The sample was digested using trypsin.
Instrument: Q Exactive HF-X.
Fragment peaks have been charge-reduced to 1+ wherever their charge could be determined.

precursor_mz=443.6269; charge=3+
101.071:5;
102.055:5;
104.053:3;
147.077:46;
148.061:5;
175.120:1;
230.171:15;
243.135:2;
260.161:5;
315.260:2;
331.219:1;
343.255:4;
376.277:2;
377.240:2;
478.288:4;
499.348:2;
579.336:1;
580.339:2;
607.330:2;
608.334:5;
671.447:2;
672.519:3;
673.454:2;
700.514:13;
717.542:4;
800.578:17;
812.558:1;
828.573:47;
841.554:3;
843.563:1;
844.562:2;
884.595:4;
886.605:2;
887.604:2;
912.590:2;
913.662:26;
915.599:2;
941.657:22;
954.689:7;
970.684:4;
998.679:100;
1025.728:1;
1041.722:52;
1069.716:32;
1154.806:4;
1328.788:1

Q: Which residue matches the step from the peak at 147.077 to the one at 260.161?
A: Gap: 113.084 | Match: leucine or isoleucine (L/I) | Residue mass: 113.084

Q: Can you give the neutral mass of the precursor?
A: (m/z − 1.00728) × 3 = 1327.859 Da.

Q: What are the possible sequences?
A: (tmt)-LK(tmt)QIGALQ, probability 0.99

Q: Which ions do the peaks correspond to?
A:
y(1): 147.077
y(2): 260.161
b(1): 343.255
b(2): 700.514
b(3): 828.573
b(4): 941.657
b(5): 998.679
b(6): 1069.716
y(2)-NH3: 243.135
a(1): 315.260
a(2): 672.519
a(3): 800.578
a(4): 913.662
a(5): 970.684
a(6): 1041.722
immonium Q: 101.071
whole tag: 230.171

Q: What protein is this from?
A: Glutaredoxin-1 (GLRX, P35754), residues 99 to 106.

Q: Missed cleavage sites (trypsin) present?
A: It contains 1, located after K2.